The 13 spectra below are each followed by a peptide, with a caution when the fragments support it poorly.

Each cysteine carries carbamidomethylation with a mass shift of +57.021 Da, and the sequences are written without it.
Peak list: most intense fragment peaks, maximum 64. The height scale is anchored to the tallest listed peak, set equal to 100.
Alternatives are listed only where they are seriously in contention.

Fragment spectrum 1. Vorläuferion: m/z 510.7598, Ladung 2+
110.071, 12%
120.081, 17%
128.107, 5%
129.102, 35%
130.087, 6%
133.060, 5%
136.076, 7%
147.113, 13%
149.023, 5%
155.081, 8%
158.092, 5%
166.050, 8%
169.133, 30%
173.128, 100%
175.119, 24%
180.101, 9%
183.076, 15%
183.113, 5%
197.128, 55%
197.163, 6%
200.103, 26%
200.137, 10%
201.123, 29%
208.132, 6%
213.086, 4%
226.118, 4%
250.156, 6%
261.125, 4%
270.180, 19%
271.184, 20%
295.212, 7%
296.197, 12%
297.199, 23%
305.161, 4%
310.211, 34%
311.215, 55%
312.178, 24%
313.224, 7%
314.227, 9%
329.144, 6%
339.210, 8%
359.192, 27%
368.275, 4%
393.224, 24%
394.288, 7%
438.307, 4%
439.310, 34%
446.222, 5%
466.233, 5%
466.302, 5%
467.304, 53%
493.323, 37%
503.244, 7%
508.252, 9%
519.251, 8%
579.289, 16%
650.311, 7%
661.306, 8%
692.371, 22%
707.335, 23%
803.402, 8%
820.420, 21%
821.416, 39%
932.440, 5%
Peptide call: AQELADAFR [98%]
PTMs: none | Formula: C44H69N13O15 | Monoisotopic mass: 1019.5036 Da | Explained intensity: 21% | Residues the ladder does not order: A1-Q2, A7-F8
Fragment ions:
110.071, 12% = ?
120.081, 17% = Imm-F
128.107, 5% = ?
129.102, 35% = ?
130.087, 6% = ?
133.060, 5% = ?
136.076, 7% = ?
147.113, 13% = ?
149.023, 5% = ?
155.081, 8% = ?
158.092, 5% = y1-NH3
166.050, 8% = ?
169.133, 30% = ?
173.128, 100% = ?
175.119, 24% = y1
180.101, 9% = ?
183.076, 15% = b2-NH3
183.113, 5% = ?
197.128, 55% = ?
197.163, 6% = ?
200.103, 26% = b2
200.137, 10% = ?
201.123, 29% = ?
208.132, 6% = ?
213.086, 4% = ?
226.118, 4% = ?
250.156, 6% = ?
261.125, 4% = ?
270.180, 19% = ?
271.184, 20% = ?
295.212, 7% = ?
296.197, 12% = ?
297.199, 23% = ?
305.161, 4% = y2-NH3
310.211, 34% = ?
311.215, 55% = ?
312.178, 24% = ?
313.224, 7% = ?
314.227, 9% = ?
329.144, 6% = b3
339.210, 8% = ?
359.192, 27% = ?
368.275, 4% = ?
393.224, 24% = y3
394.288, 7% = ?
438.307, 4% = ?
439.310, 34% = ?
446.222, 5% = ?
466.233, 5% = y8-H2O++
466.302, 5% = ?
467.304, 53% = ?
493.323, 37% = ?
503.244, 7% = ?
508.252, 9% = y4
519.251, 8% = ?
579.289, 16% = y5
650.311, 7% = ?
661.306, 8% = ?
692.371, 22% = y6
707.335, 23% = ?
803.402, 8% = y7-H2O
820.420, 21% = ?
821.416, 39% = y7
932.440, 5% = y8-NH3

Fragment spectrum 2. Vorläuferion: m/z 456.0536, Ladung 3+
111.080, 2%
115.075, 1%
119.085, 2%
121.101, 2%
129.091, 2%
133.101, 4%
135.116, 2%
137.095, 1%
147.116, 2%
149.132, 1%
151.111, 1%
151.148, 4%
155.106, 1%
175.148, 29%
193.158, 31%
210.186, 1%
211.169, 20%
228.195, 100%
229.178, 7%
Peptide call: unassigned

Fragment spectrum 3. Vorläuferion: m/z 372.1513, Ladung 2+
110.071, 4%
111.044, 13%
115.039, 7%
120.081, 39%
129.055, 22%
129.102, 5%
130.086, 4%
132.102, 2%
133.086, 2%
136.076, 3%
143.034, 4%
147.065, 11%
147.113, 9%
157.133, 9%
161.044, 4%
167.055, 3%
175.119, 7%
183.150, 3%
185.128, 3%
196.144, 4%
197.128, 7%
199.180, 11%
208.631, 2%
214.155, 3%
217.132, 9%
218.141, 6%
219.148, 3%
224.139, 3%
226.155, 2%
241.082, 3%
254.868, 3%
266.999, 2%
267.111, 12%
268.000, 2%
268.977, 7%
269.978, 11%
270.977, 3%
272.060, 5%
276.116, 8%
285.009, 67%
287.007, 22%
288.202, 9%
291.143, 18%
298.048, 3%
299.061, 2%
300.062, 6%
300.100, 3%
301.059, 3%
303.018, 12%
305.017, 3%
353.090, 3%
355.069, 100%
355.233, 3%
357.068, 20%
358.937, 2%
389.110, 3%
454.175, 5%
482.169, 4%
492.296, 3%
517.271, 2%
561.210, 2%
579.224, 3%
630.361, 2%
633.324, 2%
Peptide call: not identified

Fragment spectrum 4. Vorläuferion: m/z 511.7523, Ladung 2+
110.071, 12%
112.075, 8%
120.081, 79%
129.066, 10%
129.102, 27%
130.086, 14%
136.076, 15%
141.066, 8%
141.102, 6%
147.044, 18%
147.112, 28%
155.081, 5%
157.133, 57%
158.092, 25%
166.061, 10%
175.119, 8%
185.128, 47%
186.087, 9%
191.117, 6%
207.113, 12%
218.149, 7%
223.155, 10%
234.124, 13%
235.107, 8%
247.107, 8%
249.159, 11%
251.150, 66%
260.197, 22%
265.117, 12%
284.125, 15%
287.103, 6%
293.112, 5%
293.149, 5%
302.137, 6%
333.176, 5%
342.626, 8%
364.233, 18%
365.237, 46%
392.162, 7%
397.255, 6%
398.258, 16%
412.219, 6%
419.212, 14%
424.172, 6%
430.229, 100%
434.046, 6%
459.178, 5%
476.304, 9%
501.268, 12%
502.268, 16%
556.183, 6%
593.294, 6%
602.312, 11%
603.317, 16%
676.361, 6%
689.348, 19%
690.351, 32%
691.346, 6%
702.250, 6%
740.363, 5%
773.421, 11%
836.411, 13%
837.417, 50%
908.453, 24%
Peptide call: NAPFM[Oxidation]VEAK [90%]
PTMs: oxidation on M5 | Formula: C45H71N11O14S | Monoisotopic mass: 1021.4903 Da | Explained intensity: 29% | Residues the ladder does not order: M5-E7
Fragment ions:
110.071, 12% = ?
112.075, 8% = ?
120.081, 79% = Imm-F
129.066, 10% = ?
129.102, 27% = y1-H2O
130.086, 14% = y1-NH3
136.076, 15% = ?
141.066, 8% = ?
141.102, 6% = ?
147.044, 18% = ?
147.112, 28% = y1
155.081, 5% = ?
157.133, 57% = ?
158.092, 25% = a2
166.061, 10% = ?
175.119, 8% = ?
185.128, 47% = ?
186.087, 9% = b2
191.117, 6% = ?
207.113, 12% = ?
218.149, 7% = y2
223.155, 10% = ?
234.124, 13% = ?
235.107, 8% = ?
247.107, 8% = ?
249.159, 11% = ?
251.150, 66% = ?
260.197, 22% = ?
265.117, 12% = ?
284.125, 15% = ?
287.103, 6% = ?
293.112, 5% = ?
293.149, 5% = ?
302.137, 6% = ?
333.176, 5% = ?
342.626, 8% = ?
364.233, 18% = ?
365.237, 46% = ?
392.162, 7% = internal PFM[Oxidation]
397.255, 6% = ?
398.258, 16% = ?
412.219, 6% = ?
419.212, 14% = y7++
424.172, 6% = ?
430.229, 100% = ?
434.046, 6% = ?
459.178, 5% = ?
476.304, 9% = ?
501.268, 12% = ?
502.268, 16% = ?
556.183, 6% = ?
593.294, 6% = y5
602.312, 11% = ?
603.317, 16% = ?
676.361, 6% = y6-CH4SO
689.348, 19% = ?
690.351, 32% = ?
691.346, 6% = ?
702.250, 6% = ?
740.363, 5% = y6
773.421, 11% = y7-CH4SO
836.411, 13% = ?
837.417, 50% = y7
908.453, 24% = y8

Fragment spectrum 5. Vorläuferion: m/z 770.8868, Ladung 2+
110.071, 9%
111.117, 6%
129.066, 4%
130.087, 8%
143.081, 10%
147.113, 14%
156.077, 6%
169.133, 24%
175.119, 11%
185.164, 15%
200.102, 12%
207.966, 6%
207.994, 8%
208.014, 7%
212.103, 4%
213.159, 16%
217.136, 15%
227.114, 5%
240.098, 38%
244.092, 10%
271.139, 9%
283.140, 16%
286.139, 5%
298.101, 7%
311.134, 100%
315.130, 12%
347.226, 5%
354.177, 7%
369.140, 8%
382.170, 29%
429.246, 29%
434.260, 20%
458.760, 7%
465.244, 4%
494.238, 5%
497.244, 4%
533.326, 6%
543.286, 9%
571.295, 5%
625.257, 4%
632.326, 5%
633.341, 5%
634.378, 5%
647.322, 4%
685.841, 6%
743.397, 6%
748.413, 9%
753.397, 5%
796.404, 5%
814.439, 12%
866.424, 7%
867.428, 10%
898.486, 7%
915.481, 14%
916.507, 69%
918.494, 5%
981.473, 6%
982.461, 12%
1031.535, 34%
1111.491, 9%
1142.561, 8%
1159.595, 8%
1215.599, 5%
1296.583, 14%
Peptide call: [Gln->pyro-Glu]-QQAAQDPANTVSSIK [99%]
PTMs: cyclisation to pyroglutamate on the N-terminus | Formula: C64H105N19O25 | Monoisotopic mass: 1539.7529 Da | Explained intensity: 57% | Residues the ladder does not order: Q1-Q2, P7-A8, S13-I14
Fragment ions:
110.071, 9% = ?
111.117, 6% = ?
129.066, 4% = ?
130.087, 8% = y1-NH3
143.081, 10% = internal AA
147.113, 14% = y1
156.077, 6% = ?
169.133, 24% = ?
175.119, 11% = ?
185.164, 15% = ?
200.102, 12% = internal QA
207.966, 6% = ?
207.994, 8% = ?
208.014, 7% = ?
212.103, 4% = a2
213.159, 16% = ?
217.136, 15% = ?
227.114, 5% = ?
240.098, 38% = b2
244.092, 10% = internal QD
271.139, 9% = internal QAA
283.140, 16% = a3
286.139, 5% = ?
298.101, 7% = ?
311.134, 100% = b3
315.130, 12% = internal AQD
347.226, 5% = y3
354.177, 7% = a4
369.140, 8% = ?
382.170, 29% = b4
429.246, 29% = ?
434.260, 20% = y4
458.760, 7% = y9++
465.244, 4% = ?
494.238, 5% = ?
497.244, 4% = ?
533.326, 6% = y5
543.286, 9% = ?
571.295, 5% = y11-H2O++
625.257, 4% = b6
632.326, 5% = ?
633.341, 5% = ?
634.378, 5% = y6
647.322, 4% = ?
685.841, 6% = ?
743.397, 6% = ?
748.413, 9% = y7
753.397, 5% = ?
796.404, 5% = ?
814.439, 12% = ?
866.424, 7% = ?
867.428, 10% = ?
898.486, 7% = ?
915.481, 14% = ?
916.507, 69% = y9
918.494, 5% = ?
981.473, 6% = ?
982.461, 12% = ?
1031.535, 34% = y10
1111.491, 9% = ?
1142.561, 8% = y11-NH3
1159.595, 8% = y11
1215.599, 5% = ?
1296.583, 14% = ?

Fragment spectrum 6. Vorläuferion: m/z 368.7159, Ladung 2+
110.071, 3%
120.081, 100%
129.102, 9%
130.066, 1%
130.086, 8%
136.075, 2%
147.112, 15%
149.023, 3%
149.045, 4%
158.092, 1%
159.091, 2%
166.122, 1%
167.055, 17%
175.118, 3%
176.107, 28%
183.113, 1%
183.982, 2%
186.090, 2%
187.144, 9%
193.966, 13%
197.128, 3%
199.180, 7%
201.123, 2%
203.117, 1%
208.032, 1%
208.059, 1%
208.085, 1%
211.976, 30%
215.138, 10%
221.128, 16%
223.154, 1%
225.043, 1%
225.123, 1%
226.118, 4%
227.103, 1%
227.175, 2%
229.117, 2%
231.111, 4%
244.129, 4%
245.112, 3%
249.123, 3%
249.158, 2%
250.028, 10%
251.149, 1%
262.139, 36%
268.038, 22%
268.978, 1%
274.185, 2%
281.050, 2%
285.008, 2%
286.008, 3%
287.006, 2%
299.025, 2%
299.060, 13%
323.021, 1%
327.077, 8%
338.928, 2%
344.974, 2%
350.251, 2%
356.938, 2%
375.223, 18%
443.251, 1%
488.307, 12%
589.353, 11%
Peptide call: no reliable match

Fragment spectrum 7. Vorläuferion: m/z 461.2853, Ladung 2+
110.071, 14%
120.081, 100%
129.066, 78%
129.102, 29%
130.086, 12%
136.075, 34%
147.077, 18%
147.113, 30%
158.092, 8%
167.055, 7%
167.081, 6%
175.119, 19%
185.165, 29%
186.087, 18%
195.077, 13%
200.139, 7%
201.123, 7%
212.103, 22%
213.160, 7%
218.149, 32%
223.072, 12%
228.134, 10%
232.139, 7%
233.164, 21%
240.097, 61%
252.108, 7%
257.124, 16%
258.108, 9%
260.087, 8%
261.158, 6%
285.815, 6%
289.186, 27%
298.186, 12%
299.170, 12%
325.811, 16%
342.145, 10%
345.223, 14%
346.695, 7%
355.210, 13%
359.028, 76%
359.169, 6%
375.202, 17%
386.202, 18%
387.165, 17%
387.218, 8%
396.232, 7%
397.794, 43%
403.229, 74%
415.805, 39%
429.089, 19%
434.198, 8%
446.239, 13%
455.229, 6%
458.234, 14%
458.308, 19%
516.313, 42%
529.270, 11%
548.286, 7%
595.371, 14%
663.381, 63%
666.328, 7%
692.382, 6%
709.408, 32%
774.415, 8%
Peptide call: LVNHLGIR [80%]
Fragment ions:
110.071, 14% = Imm-H
120.081, 100% = ?
129.066, 78% = ?
129.102, 29% = ?
130.086, 12% = ?
136.075, 34% = ?
147.077, 18% = ?
147.113, 30% = ?
158.092, 8% = y1-NH3
167.055, 7% = ?
167.081, 6% = ?
175.119, 19% = y1
185.165, 29% = a2
186.087, 18% = ?
195.077, 13% = ?
200.139, 7% = ?
201.123, 7% = ?
212.103, 22% = ?
213.160, 7% = b2
218.149, 32% = ?
223.072, 12% = ?
228.134, 10% = ?
232.139, 7% = ?
233.164, 21% = ?
240.097, 61% = ?
252.108, 7% = ?
257.124, 16% = ?
258.108, 9% = ?
260.087, 8% = ?
261.158, 6% = ?
285.815, 6% = ?
289.186, 27% = ?
298.186, 12% = y5++
299.170, 12% = ?
325.811, 16% = ?
342.145, 10% = ?
345.223, 14% = y3
346.695, 7% = y6-NH3++
355.210, 13% = y6++
359.028, 76% = ?
359.169, 6% = ?
375.202, 17% = ?
386.202, 18% = ?
387.165, 17% = ?
387.218, 8% = ?
396.232, 7% = y7-NH3++
397.794, 43% = ?
403.229, 74% = ?
415.805, 39% = ?
429.089, 19% = ?
434.198, 8% = ?
446.239, 13% = ?
455.229, 6% = ?
458.234, 14% = ?
458.308, 19% = y4
516.313, 42% = ?
529.270, 11% = ?
548.286, 7% = ?
595.371, 14% = y5
663.381, 63% = ?
666.328, 7% = ?
692.382, 6% = y6-NH3
709.408, 32% = y6
774.415, 8% = ?

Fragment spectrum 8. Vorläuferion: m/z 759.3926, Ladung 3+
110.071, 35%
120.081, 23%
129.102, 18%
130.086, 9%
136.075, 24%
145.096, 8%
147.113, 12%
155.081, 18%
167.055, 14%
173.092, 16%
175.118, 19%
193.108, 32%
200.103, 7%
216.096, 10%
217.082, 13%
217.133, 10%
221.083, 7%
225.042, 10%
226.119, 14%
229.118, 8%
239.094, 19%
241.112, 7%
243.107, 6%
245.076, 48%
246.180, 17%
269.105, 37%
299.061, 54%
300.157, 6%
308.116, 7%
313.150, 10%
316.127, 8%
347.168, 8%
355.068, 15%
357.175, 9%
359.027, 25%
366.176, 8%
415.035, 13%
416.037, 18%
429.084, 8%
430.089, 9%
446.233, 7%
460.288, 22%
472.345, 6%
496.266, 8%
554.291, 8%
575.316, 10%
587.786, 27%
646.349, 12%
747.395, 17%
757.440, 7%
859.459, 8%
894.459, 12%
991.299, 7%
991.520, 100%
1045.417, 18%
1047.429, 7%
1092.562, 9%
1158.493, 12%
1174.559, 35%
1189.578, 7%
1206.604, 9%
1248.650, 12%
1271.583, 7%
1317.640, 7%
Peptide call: ATASAGLADLAQNTPFTADSVVR [90%]
PTMs: none | Formula: C97H158N28O35 | Monoisotopic mass: 2275.1444 Da | Explained intensity: 35% | Residues the ladder does not order: A1-T2, A3-Q12, S20-V22
Fragment ions:
110.071, 35% = ?
120.081, 23% = Imm-F
129.102, 18% = ?
130.086, 9% = ?
136.075, 24% = ?
145.096, 8% = a2
147.113, 12% = ?
155.081, 18% = b2-H2O
167.055, 14% = ?
173.092, 16% = b2
175.118, 19% = y1
193.108, 32% = ?
200.103, 7% = ?
216.096, 10% = internal SAG
217.082, 13% = ?
217.133, 10% = ?
221.083, 7% = ?
225.042, 10% = ?
226.119, 14% = b3-H2O
229.118, 8% = ?
239.094, 19% = ?
241.112, 7% = ?
243.107, 6% = ?
245.076, 48% = ?
246.180, 17% = ?
269.105, 37% = ?
299.061, 54% = ?
300.157, 6% = internal LAD
308.116, 7% = ?
313.150, 10% = b4-H2O
316.127, 8% = ?
347.168, 8% = ?
355.068, 15% = ?
357.175, 9% = internal GLAD
359.027, 25% = ?
366.176, 8% = ?
415.035, 13% = ?
416.037, 18% = ?
429.084, 8% = ?
430.089, 9% = ?
446.233, 7% = ?
460.288, 22% = y4
472.345, 6% = ?
496.266, 8% = y9++
554.291, 8% = b7-H2O
575.316, 10% = y5
587.786, 27% = ?
646.349, 12% = y6
747.395, 17% = y7
757.440, 7% = ?
859.459, 8% = ?
894.459, 12% = y8
991.299, 7% = ?
991.520, 100% = y9
1045.417, 18% = ?
1047.429, 7% = ?
1092.562, 9% = y10
1158.493, 12% = ?
1174.559, 35% = ?
1189.578, 7% = y11-NH3
1206.604, 9% = y11
1248.650, 12% = ?
1271.583, 7% = ?
1317.640, 7% = y12-NH3

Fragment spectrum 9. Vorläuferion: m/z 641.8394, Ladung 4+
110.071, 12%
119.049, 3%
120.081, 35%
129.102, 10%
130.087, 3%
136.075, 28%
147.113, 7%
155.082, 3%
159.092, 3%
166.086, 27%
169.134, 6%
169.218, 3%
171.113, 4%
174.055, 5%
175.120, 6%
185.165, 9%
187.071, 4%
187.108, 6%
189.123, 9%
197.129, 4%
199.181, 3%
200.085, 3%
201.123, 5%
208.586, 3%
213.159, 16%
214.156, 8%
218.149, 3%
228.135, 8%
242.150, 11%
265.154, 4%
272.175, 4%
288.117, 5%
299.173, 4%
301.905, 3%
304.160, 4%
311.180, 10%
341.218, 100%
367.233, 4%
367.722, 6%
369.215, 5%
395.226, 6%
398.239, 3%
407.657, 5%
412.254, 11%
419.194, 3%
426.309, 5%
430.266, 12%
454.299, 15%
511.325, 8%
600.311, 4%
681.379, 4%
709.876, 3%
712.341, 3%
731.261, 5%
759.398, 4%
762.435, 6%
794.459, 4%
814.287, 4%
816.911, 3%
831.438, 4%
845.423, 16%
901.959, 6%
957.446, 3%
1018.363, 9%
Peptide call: unassigned

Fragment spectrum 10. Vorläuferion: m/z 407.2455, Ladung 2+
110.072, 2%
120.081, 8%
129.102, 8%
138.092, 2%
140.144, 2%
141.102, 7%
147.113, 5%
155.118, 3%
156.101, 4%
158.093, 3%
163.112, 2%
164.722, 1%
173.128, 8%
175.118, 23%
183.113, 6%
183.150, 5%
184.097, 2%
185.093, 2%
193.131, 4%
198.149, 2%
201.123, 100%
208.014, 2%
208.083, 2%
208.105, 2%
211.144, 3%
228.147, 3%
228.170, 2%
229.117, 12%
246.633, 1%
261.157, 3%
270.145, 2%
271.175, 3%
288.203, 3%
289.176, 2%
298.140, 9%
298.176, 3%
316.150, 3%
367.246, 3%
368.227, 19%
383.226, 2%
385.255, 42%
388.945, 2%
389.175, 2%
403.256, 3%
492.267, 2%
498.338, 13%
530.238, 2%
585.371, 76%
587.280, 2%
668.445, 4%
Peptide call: DLSLPLR [80%]
Fragment ions:
110.072, 2% = ?
120.081, 8% = ?
129.102, 8% = ?
138.092, 2% = ?
140.144, 2% = ?
141.102, 7% = ?
147.113, 5% = ?
155.118, 3% = ?
156.101, 4% = ?
158.093, 3% = y1-NH3
163.112, 2% = ?
164.722, 1% = ?
173.128, 8% = ?
175.118, 23% = y1
183.113, 6% = ?
183.150, 5% = internal LP-CO
184.097, 2% = ?
185.093, 2% = ?
193.131, 4% = ?
198.149, 2% = ?
201.123, 100% = a2
208.014, 2% = ?
208.083, 2% = ?
208.105, 2% = ?
211.144, 3% = internal LP
228.147, 3% = ?
228.170, 2% = ?
229.117, 12% = b2
246.633, 1% = ?
261.157, 3% = ?
270.145, 2% = ?
271.175, 3% = y2-NH3
288.203, 3% = y2
289.176, 2% = ?
298.140, 9% = b3-H2O
298.176, 3% = internal SLP
316.150, 3% = b3
367.246, 3% = y3-H2O
368.227, 19% = y3-NH3
383.226, 2% = ?
385.255, 42% = y3
388.945, 2% = ?
389.175, 2% = ?
403.256, 3% = ?
492.267, 2% = ?
498.338, 13% = y4
530.238, 2% = ?
585.371, 76% = y5
587.280, 2% = ?
668.445, 4% = ?

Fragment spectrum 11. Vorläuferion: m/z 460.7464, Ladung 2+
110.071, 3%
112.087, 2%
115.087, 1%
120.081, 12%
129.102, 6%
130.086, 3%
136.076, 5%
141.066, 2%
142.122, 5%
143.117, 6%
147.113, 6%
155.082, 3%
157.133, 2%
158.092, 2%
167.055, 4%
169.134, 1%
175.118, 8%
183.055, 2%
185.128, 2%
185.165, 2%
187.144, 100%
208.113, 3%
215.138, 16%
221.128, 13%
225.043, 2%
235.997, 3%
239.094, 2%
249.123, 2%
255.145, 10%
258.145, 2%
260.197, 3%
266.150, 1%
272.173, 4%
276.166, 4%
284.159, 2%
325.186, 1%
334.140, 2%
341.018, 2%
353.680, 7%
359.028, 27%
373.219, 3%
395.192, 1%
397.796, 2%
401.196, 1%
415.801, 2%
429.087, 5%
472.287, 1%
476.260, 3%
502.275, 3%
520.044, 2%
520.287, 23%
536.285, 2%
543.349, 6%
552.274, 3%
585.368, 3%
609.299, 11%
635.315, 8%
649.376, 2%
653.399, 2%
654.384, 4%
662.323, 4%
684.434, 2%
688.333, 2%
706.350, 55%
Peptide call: TIADFTPR [95%]
PTMs: none | Formula: C41H65N11O13 | Monoisotopic mass: 919.4763 Da | Explained intensity: 63% | Residues the ladder does not order: T1-I2
Fragment ions:
110.071, 3% = ?
112.087, 2% = Imm-R-NH3
115.087, 1% = ?
120.081, 12% = Imm-F
129.102, 6% = ?
130.086, 3% = ?
136.076, 5% = ?
141.066, 2% = ?
142.122, 5% = ?
143.117, 6% = ?
147.113, 6% = ?
155.082, 3% = ?
157.133, 2% = internal IA-CO
158.092, 2% = y1-NH3
167.055, 4% = ?
169.134, 1% = ?
175.118, 8% = y1
183.055, 2% = ?
185.128, 2% = internal IA
185.165, 2% = ?
187.144, 100% = a2
208.113, 3% = ?
215.138, 16% = b2
221.128, 13% = internal FT-CO
225.043, 2% = ?
235.997, 3% = ?
239.094, 2% = ?
249.123, 2% = internal FT
255.145, 10% = y2-NH3
258.145, 2% = ?
260.197, 3% = ?
266.150, 1% = ?
272.173, 4% = y2
276.166, 4% = ?
284.159, 2% = ?
325.186, 1% = ?
334.140, 2% = internal ADF
341.018, 2% = ?
353.680, 7% = y6++
359.028, 27% = ?
373.219, 3% = y3
395.192, 1% = ?
397.796, 2% = ?
401.196, 1% = ?
415.801, 2% = ?
429.087, 5% = ?
472.287, 1% = ?
476.260, 3% = ?
502.275, 3% = y4-H2O
520.044, 2% = ?
520.287, 23% = y4
536.285, 2% = ?
543.349, 6% = ?
552.274, 3% = ?
585.368, 3% = ?
609.299, 11% = ?
635.315, 8% = y5
649.376, 2% = ?
653.399, 2% = ?
654.384, 4% = ?
662.323, 4% = ?
684.434, 2% = ?
688.333, 2% = y6-H2O
706.350, 55% = y6

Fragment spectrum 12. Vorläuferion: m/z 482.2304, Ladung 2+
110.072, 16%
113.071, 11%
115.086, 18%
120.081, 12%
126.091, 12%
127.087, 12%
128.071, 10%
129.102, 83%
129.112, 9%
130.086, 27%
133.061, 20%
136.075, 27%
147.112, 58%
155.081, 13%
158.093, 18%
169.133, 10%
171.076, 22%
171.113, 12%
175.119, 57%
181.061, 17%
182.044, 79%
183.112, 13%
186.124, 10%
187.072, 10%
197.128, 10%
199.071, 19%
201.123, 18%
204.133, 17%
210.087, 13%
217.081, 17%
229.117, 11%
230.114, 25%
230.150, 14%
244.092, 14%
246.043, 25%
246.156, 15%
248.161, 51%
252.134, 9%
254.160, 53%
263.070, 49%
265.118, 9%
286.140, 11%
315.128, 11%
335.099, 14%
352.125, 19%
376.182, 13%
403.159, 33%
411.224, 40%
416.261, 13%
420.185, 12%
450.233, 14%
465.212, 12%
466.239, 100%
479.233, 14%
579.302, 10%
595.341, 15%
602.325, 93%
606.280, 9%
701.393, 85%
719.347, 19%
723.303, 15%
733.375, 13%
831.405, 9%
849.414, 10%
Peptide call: DM[Oxidation]VGEQIR [60%]
Fragment ions:
110.072, 16% = ?
113.071, 11% = ?
115.086, 18% = ?
120.081, 12% = ?
126.091, 12% = ?
127.087, 12% = ?
128.071, 10% = ?
129.102, 83% = ?
129.112, 9% = Imm-R
130.086, 27% = ?
133.061, 20% = ?
136.075, 27% = ?
147.112, 58% = ?
155.081, 13% = ?
158.093, 18% = y1-NH3
169.133, 10% = ?
171.076, 22% = ?
171.113, 12% = ?
175.119, 57% = y1
181.061, 17% = ?
182.044, 79% = ?
183.112, 13% = ?
186.124, 10% = ?
187.072, 10% = ?
197.128, 10% = ?
199.071, 19% = b2-CH4SO
201.123, 18% = ?
204.133, 17% = ?
210.087, 13% = ?
217.081, 17% = ?
229.117, 11% = ?
230.114, 25% = ?
230.150, 14% = ?
244.092, 14% = ?
246.043, 25% = ?
246.156, 15% = ?
248.161, 51% = ?
252.134, 9% = ?
254.160, 53% = ?
263.070, 49% = b2
265.118, 9% = ?
286.140, 11% = internal VGE
315.128, 11% = internal GEQ
335.099, 14% = ?
352.125, 19% = ?
376.182, 13% = ?
403.159, 33% = ?
411.224, 40% = ?
416.261, 13% = y3
420.185, 12% = ?
450.233, 14% = parent-CH4SO++
465.212, 12% = ?
466.239, 100% = ?
479.233, 14% = ?
579.302, 10% = ?
595.341, 15% = ?
602.325, 93% = y5
606.280, 9% = ?
701.393, 85% = y6
719.347, 19% = ?
723.303, 15% = ?
733.375, 13% = ?
831.405, 9% = y7-NH3
849.414, 10% = ?

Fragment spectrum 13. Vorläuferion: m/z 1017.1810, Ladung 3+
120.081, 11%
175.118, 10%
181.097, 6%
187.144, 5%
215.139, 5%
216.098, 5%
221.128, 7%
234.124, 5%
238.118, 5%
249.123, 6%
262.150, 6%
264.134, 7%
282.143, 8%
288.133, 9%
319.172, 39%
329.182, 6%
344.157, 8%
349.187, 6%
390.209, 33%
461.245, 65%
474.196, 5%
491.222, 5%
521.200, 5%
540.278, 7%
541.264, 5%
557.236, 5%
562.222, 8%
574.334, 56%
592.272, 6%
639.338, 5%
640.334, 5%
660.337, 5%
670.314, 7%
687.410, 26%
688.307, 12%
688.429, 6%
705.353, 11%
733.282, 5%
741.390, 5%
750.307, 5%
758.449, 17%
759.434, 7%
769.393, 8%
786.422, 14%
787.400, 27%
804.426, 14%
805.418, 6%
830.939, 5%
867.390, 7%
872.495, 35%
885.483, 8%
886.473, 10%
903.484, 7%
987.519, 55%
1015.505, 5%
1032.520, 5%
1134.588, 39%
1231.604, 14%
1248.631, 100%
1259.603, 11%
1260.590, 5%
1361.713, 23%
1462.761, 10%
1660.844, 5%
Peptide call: not identified

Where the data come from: For digestion, trypsin was used. Instrument: Q Exactive; fragmentation: HCD.